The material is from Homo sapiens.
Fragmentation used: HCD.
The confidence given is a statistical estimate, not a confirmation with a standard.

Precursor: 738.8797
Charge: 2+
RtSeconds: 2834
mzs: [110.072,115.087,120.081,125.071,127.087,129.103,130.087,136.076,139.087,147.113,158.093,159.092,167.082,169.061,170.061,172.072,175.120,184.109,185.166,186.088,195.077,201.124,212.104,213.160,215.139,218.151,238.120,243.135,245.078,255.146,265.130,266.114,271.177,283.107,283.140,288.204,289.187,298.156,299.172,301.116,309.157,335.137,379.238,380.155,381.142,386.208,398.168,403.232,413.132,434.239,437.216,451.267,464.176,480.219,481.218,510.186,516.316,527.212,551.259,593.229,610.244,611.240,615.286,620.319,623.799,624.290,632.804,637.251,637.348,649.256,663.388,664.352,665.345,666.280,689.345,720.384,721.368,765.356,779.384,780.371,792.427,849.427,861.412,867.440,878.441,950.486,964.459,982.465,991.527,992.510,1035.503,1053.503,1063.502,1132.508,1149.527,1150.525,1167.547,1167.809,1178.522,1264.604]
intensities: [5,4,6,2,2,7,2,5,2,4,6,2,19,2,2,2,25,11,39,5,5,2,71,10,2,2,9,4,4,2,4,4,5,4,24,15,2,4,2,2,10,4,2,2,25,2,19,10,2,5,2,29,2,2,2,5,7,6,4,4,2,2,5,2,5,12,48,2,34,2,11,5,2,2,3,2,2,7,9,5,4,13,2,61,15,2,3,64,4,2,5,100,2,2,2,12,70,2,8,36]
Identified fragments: y8 = 1053.503, int. PN = 212.104, y9 = 1167.547, y7 = 982.465, y6 = 867.440, y10(2+) = 632.804, a2 = 185.166, y10 = 1264.604, y4 = 637.348, y3 = 451.267, y1 = 175.120, int. PNA = 283.140, int. PNAD = 398.168, y2 = 288.204, y6-18 = 849.427, y9-17 = 1150.525, y10-17(2+) = 624.290, int. PN-28 = 184.109, b2 = 213.160, y1-17 = 158.093, int. PNADE = 527.212, y3-17 = 434.239, y10-18(2+) = 623.799, int. NA = 186.088, y2-17 = 271.177, imm Y = 136.076, int. DE = 245.078, y11(2+) = 689.345, y7-18 = 964.459, int. NAD = 301.116, y5-17 = 721.368, imm W = 159.092, y9-18 = 1149.527, y4-17 = 620.319, y5-18 = 720.384
Leading candidate: VLPNADETWYLR
Assignment confidence: confident, 99%
Competing matches: nothing close
Modified residues: none | Elemental formula: C68H101N17O20 | Calculated monoisotopic mass: 1475.7409 Da | Share of listed intensity explained: 73% | Protein: T-cell surface glycoprotein CD1e, membrane-associated (CD1E, P15812) | Location: 259-270 | Observed mass: 1475.745 Da